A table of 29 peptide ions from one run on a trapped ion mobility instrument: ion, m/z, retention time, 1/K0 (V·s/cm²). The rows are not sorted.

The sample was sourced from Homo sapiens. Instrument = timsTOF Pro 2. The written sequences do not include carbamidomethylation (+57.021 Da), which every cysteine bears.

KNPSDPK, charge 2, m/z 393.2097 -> 1/K0 0.727, RT 1.4 min
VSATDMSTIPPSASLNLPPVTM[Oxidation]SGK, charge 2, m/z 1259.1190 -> 1/K0 1.291, RT 97.8 min
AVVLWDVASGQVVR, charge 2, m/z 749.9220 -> 1/K0 1.076, RT 85.5 min
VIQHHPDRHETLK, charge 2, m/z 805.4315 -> 1/K0 1.048, RT 8.8 min
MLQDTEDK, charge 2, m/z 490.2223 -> 1/K0 0.834, RT 14.1 min
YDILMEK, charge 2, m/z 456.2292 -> 1/K0 0.789, RT 51.1 min
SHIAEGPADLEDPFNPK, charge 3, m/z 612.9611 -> 1/K0 0.900, RT 64.4 min
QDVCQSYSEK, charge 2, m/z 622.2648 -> 1/K0 0.892, RT 15.2 min
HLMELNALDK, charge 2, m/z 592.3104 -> 1/K0 0.914, RT 50.4 min
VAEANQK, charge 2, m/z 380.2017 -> 1/K0 0.722, RT 3.6 min
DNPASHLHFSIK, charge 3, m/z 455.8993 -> 1/K0 0.733, RT 52.5 min
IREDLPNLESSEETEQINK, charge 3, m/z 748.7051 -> 1/K0 0.909, RT 54.8 min
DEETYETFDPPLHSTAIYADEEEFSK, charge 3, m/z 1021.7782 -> 1/K0 1.052, RT 84.8 min
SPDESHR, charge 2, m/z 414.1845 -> 1/K0 0.733, RT 0.4 min
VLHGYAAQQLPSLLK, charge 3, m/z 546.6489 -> 1/K0 0.821, RT 68.8 min
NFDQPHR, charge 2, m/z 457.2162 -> 1/K0 0.783, RT 10.7 min
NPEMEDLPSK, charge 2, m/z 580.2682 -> 1/K0 0.872, RT 34.1 min
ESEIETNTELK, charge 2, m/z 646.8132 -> 1/K0 0.934, RT 32.0 min
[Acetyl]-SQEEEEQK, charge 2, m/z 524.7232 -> 1/K0 0.844, RT 5.2 min
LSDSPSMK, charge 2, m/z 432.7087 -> 1/K0 0.765, RT 16.8 min
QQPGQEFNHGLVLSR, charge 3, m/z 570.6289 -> 1/K0 0.885, RT 49.3 min
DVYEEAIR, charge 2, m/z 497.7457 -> 1/K0 0.849, RT 39.9 min
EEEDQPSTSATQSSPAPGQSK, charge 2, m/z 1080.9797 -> 1/K0 1.157, RT 20.3 min
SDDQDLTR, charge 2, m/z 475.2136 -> 1/K0 0.786, RT 12.0 min
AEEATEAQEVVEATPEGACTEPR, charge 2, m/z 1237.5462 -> 1/K0 1.245, RT 54.9 min
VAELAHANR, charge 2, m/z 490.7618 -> 1/K0 0.837, RT 11.7 min
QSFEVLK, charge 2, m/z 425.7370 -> 1/K0 0.836, RT 43.1 min
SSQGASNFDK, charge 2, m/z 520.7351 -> 1/K0 0.818, RT 11.2 min
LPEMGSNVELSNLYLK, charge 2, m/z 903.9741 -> 1/K0 1.096, RT 86.9 min